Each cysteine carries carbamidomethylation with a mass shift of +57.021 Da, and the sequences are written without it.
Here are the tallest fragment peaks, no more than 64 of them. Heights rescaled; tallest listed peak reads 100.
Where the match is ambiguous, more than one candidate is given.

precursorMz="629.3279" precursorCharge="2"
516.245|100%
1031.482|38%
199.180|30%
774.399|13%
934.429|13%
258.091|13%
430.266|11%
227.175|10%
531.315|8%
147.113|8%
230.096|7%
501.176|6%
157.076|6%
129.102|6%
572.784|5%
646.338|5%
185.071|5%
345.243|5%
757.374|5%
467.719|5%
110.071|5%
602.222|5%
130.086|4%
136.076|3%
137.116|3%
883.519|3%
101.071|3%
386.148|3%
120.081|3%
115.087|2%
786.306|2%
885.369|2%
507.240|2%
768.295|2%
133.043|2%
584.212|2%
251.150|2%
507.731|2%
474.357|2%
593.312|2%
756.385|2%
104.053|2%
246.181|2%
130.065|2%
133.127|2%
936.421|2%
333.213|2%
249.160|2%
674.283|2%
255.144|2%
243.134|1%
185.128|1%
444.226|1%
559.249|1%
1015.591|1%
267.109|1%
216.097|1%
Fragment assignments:
mz,ion
101.071,Imm-Q
129.102,y1-H2O
130.086,y1-NH3
133.043,Imm-C(cam)
147.113,y1
199.180,a2
227.175,b2
230.096,PC-CO internal
246.181,y2
258.091,PC internal
333.213,y3
386.148,PCQ internal
430.266,y4
467.719,y8²⁺
501.176,PCQD internal
507.240,y9-H2O²⁺
507.731,y9-NH3²⁺
516.245,y9²⁺
531.315,y5
572.784,y10²⁺
602.222,PCQDT internal
646.338,y6
756.385,y7-H2O
757.374,y7-NH3
774.399,y7
934.429,y8
1031.482,y9
Rank 1: ILPCQDTPSVK
Reliability: 99%
Other possibilities: nothing close
Modified residues: only the fixed ones
Theoretical neutral mass: 1256.6435 Da
Precursor mass error: -1.8 ppm
Explained intensity: 81%
Backbone bonds with an ion: 10 of 10
Neutral mass: 1256.641 Da
Order not fixed by the main ion series: none

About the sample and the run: Sample organism: Homo sapiens. The sample: extract: whole proteome; method: triplex SILAC (light/medium/heavy), basic reversed-phase fractionation, Q Exactive; silac mix: light DMSO, medium lenalidomide 1 uM, heavy lenalidomide 10 uM; fraction: 01. The fragments were produced by HCD.